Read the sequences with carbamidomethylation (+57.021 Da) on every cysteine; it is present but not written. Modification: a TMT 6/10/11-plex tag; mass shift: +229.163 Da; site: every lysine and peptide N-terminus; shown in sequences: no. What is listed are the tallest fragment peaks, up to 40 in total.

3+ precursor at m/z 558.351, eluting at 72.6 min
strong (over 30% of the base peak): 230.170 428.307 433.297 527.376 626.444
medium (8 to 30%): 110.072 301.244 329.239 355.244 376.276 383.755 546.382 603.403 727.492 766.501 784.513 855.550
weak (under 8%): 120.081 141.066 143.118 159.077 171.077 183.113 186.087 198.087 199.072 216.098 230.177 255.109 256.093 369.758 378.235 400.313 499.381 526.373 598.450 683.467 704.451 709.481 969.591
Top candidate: VVVVTGANTGIGK
Probability: 0.99
Close rivals: nothing close
Intensity explained: 87%; Protein match: Retinol dehydrogenase 11 (RDH11, Q8TC12); Neutral mass: 1672.031 Da; Order not shown by the fragments: none
Explained peaks: 141.066 is internal-TG-H2O; 159.077 is internal-TG; 186.087 is internal-AN; 198.087 is internal-NT-H2O; 216.098 is internal-NT; 230.170 is intact tag; 301.244 is a1; 329.239 is b1; 376.276 is y1; 400.313 is a2; 428.307 is b2; 433.297 is y2; 499.381 is a3; 527.376 is b3; 546.382 is y3; 598.450 is a4; 603.403 is y4; 626.444 is b4; 704.451 is y5; 709.481 is b5-H2O; 727.492 is b5; 766.501 is b6-H2O; 784.513 is b6; 855.550 is b7; 969.591 is b8

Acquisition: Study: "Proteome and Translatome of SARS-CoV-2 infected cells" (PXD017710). Origin (species): Homo sapiens. Conditions of this sample: run type: fraction series; material: cells; fraction: 7. The peptides result from digestion with trypsin. Instrument: Q Exactive HF; fragmentation: HCD.